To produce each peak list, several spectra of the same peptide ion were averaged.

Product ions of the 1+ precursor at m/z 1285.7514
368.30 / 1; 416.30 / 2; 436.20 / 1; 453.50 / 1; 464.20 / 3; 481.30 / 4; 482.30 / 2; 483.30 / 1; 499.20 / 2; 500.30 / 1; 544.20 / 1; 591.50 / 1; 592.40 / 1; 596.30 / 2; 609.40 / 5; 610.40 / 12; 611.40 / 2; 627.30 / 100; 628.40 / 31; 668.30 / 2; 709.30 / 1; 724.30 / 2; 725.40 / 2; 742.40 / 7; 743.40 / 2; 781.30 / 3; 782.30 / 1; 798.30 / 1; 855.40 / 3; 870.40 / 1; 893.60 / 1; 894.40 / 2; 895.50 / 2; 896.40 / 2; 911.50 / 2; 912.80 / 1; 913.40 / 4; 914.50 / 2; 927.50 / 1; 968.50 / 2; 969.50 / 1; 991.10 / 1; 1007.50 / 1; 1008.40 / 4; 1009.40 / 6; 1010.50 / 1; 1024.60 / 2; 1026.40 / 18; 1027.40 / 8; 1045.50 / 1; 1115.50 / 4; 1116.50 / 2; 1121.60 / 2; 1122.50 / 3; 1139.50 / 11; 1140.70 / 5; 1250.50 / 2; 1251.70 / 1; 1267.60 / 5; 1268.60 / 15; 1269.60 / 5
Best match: GLFIIDPNGVIK
P(correct): 0.99
Monoisotopic mass: 1284.7442 Da
Matched intensity: 71%
Backbone bonds with an ion: 6 of 11
Source protein: Thioredoxin-dependent peroxide reductase, mitochondrial (Prdx3, Q9Z0V6)
Species: Rattus norvegicus
Residues whose order the peaks leave open: G1-F3, P7-V10
Peak labels: y6-NH3 at 610.40, y6-NH3+i at 611.40, y6 at 627.30, y6+i at 628.40, y7 at 742.40, y7+i at 743.40, y8 at 855.40, y9 at 968.50, y9+i at 969.50, b10-H2O at 1008.40, b10 at 1026.40, b10+i at 1027.40, b11-H2O at 1121.60, b11 at 1139.50, b11+i at 1140.70, prec-NH3 at 1268.60

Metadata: The sample material stems from Rattus norvegicus. Ion dissociation was performed by CID. Fragments were measured at unit resolution, so match them within 0.5 m/z.